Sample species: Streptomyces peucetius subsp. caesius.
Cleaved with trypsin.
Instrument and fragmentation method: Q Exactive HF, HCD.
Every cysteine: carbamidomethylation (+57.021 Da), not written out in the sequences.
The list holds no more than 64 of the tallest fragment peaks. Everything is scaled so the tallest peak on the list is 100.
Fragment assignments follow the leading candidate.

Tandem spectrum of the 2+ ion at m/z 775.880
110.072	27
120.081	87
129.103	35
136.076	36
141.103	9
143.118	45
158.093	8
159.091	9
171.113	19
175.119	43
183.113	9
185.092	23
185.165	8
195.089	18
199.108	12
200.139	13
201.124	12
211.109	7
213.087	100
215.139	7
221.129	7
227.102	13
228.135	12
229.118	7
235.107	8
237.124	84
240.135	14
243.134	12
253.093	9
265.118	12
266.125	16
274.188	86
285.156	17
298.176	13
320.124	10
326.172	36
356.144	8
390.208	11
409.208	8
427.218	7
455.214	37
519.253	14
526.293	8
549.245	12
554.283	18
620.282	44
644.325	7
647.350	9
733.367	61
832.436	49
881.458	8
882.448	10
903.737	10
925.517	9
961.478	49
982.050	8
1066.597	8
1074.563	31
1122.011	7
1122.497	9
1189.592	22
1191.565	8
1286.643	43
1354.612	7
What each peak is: y1 +R 175.119; y2 +V 274.188; y4 +CD 549.245; y5 +A 620.282; y6 +L 733.367; y7 +V 832.436; y8 +E 961.478; y9 +I 1074.563; y10 +D 1189.592; y11 +P 1286.643; b2 +TY 265.118; y1-NH3 158.093; a2 237.124; PD-CO internal 185.092; DI-CO internal 201.124; PD internal 213.087; IE-CO internal 215.139; DI internal 229.118; IE internal 243.134; PDI internal 326.172; PDIE internal 455.214; PDIEV internal 554.283; Y immonium 136.076
Possible peptides:
* TYPDIEVLACDVR 0.99
PTMs: only the fixed ones
Cleavages seen: 10 of 12
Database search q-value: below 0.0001
Precursor neutral mass: 1549.745 Da